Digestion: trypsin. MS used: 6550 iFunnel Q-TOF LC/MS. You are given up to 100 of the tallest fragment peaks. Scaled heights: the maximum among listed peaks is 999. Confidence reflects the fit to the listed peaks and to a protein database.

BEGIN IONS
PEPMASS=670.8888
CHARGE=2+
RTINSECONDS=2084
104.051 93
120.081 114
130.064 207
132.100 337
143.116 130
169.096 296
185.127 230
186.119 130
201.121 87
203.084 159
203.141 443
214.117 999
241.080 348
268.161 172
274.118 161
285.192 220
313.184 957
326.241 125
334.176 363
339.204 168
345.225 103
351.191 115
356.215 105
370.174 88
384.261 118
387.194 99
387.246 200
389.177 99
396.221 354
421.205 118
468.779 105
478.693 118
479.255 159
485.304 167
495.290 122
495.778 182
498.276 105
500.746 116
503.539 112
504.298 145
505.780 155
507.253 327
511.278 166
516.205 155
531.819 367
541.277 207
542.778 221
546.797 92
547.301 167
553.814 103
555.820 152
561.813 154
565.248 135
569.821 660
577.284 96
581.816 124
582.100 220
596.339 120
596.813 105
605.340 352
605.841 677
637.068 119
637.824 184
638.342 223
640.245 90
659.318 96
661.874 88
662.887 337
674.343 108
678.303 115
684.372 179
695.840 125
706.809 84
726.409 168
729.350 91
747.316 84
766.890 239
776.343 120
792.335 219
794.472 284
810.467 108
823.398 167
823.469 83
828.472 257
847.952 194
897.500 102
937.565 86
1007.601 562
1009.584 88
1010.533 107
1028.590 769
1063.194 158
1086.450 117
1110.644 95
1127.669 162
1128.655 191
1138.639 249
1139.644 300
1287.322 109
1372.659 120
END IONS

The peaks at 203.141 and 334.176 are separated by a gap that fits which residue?
Delta = 131.035; match: methionine (M) (residue mass 131.040).

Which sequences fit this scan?
  VNVTVRPGLAMAL, 0.99

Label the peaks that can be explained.
104.051 is M immonium, 132.100 is y1, 185.127 is y2-H2O, 203.141 is y2, 214.117 is b2, 285.192 is a3, 313.184 is b3, 334.176 is y3, 396.221 is b4-H2O, 468.779 is b9^2+, 495.290 is b5-H2O, 495.778 is b10-NH3^2+, 504.298 is b10^2+, 541.277 is int PGLAMA, 555.820 is y11-NH3^2+, 569.821 is b11^2+, 596.339 is b12-H2O^2+, 605.340 is b12^2+, 661.874 is precursor-H2O^2+, 823.469 is b8, 828.472 is y8, 1007.601 is b10, 1028.590 is y10, 1110.644 is y11-NH3, 1127.669 is y11, 1138.639 is b11, 1139.644 is b11 iso1

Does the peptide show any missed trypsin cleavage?
The peptide contains none.